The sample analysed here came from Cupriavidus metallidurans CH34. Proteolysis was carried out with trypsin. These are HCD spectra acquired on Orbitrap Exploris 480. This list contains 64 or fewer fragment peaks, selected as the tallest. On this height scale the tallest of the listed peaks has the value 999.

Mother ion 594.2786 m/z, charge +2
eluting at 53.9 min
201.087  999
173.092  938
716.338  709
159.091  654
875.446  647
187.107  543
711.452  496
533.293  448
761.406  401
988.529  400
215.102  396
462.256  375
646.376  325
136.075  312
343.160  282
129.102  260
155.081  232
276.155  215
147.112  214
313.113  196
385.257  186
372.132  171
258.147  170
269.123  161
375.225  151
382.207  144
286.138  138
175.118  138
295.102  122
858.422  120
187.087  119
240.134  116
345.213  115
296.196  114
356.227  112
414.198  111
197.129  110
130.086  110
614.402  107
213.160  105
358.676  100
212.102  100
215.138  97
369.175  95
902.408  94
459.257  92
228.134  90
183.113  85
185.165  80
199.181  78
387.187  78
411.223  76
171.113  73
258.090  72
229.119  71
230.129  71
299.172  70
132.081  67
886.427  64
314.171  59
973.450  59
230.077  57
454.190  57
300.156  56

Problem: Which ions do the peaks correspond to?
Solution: {"129.102": "y(1)-18", "130.086": "y(1)-17", "147.112": "y(1)", "159.091": "imm W", "187.107": "a(2)", "215.102": "b(2)", "258.147": "a(3)", "286.138": "b(3)", "345.213": "y(3)", "358.676": "y(6)^2", "372.132": "PC[Carbamidomethyl]N internal", "459.257": "y(4)", "716.338": "y(6)", "902.408": "y(7)", "973.450": "y(8)"}

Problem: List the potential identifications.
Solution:
  DVAWPC[Carbamidomethyl]NPTK, 0.99
Probably mixed in: AELNDLASVEK [z=2] - b(2) 201.087, y(2) 276.155, b(3) 314.171, y(3) 375.225, y(4) 462.256, y(5) 533.293, y(6) 646.376, y(7) 761.406, y(8) 875.446, y(9) 988.529